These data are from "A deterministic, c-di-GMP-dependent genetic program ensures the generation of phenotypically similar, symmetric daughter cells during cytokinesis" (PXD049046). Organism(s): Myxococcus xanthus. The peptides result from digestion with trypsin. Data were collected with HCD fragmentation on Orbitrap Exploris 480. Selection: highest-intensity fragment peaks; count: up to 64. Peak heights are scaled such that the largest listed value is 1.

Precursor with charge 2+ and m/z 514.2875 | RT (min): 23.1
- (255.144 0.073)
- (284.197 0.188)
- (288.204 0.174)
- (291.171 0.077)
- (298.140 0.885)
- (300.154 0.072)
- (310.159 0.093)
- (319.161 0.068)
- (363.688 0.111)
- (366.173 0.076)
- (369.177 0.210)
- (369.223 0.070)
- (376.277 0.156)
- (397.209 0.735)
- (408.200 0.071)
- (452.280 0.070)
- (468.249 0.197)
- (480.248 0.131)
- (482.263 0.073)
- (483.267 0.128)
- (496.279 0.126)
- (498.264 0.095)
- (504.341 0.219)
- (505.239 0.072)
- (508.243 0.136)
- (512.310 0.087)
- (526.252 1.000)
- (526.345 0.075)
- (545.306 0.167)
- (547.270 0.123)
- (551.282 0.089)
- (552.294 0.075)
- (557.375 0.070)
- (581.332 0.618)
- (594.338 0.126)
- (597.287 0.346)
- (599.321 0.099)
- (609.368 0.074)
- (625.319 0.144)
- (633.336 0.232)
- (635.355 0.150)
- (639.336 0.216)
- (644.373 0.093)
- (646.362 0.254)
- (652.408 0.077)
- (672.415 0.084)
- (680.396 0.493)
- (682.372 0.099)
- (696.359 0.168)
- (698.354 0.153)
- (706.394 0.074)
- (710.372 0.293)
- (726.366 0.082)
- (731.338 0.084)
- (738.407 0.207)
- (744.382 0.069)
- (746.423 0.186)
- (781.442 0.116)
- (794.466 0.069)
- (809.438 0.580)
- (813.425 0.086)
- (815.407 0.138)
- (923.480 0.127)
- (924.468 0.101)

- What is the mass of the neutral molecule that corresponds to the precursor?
  1026.560 Da, the result of (m/z minus 1.00728) times 2.

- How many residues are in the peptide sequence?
  Number of residues: 10.

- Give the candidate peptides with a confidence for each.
  VLAPAEVELS, probability 99%

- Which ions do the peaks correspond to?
    744.382 y7
  815.407 y8 +A
  284.197 b3 +VLA
  452.280 b5 +PA
  581.332 b6 +E
  680.396 b7 +V
  809.438 b8 +E
  726.366 y7-H2O
  781.442 a8

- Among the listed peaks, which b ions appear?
  b3, b5, b6, b7 and b8.